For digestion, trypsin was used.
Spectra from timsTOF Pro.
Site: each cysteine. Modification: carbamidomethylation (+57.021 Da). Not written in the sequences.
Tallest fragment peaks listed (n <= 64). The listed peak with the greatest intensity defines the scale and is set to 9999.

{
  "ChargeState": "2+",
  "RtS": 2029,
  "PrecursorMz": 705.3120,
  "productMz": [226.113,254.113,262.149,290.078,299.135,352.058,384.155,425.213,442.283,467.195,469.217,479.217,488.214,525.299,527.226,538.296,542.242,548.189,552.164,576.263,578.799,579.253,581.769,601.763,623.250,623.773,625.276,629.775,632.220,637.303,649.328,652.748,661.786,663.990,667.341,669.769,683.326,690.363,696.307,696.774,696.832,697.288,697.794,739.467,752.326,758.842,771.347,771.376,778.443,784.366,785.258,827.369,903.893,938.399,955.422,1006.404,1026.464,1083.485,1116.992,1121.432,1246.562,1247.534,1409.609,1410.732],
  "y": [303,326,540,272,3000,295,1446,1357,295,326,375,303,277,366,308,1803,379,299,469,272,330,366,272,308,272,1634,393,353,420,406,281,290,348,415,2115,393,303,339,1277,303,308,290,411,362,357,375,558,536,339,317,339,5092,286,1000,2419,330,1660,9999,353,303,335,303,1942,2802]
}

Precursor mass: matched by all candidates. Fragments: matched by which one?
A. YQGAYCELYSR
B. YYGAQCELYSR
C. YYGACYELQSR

B, sequence YYGAQCELYSR.

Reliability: very high, 99%
Identified fragments:
| m/z | ion |
|---|---|
| 1083.485 | y9 |
| 827.369 | y6 |
| 299.135 | a2 |
| 955.422 | y7 |
| 667.341 | y5 |
| 1409.609 | precursor |
| 538.296 | y4 |
| 1026.464 | y8 |
| 623.773 | y10²⁺ |
| 384.155 | b3 |
| 425.213 | y3 |
| 696.307 | precursor-H2O²⁺ |
| 938.399 | y7-NH3 |
| 262.149 | y2 |
| 542.242 | y9²⁺ |
| 469.217 | y7-H2O²⁺ |
| 1246.562 | y10 |
| 649.328 | y5-H2O |
| 290.078 | CE internal |